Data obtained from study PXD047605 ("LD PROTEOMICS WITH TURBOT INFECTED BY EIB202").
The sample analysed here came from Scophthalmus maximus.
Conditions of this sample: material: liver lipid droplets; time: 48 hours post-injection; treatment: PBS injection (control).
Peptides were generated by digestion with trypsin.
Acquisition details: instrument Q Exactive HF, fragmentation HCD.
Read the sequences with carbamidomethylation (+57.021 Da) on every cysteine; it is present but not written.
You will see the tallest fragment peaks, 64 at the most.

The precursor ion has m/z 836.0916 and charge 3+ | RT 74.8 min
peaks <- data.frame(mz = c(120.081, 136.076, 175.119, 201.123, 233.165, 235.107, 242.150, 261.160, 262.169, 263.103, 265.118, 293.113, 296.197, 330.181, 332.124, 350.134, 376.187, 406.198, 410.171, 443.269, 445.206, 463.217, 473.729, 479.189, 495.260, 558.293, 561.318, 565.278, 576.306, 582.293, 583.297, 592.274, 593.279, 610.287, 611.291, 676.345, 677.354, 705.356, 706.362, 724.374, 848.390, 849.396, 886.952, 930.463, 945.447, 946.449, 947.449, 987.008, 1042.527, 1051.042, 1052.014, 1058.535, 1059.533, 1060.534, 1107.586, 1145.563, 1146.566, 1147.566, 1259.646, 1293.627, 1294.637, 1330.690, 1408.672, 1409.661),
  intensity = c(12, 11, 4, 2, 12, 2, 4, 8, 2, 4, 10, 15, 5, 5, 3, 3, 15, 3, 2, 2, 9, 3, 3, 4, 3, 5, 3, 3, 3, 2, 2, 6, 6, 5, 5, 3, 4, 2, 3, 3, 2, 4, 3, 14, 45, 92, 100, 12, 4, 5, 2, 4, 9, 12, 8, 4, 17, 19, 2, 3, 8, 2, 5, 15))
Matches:
- YELQLSEALEAIADKDDVLQDK (90%)
Modified residues: none
Calculated monoisotopic mass: 2505.2486 Da
Peak assignments:
- 136.076: imm(Y)
- 265.118: a2
- 293.113: b2
- 406.198: b3
- 565.278: y10-17^2+
- 886.952: y16^2+
- 930.463: y17^2+
- 987.008: y18^2+
- 1042.527: y19-17^2+
- 1051.042: y19^2+
- 1107.586: y20^2+
- 1146.566: y10
- 1147.566: y10 M+1
- 1259.646: y11
- 1330.690: y12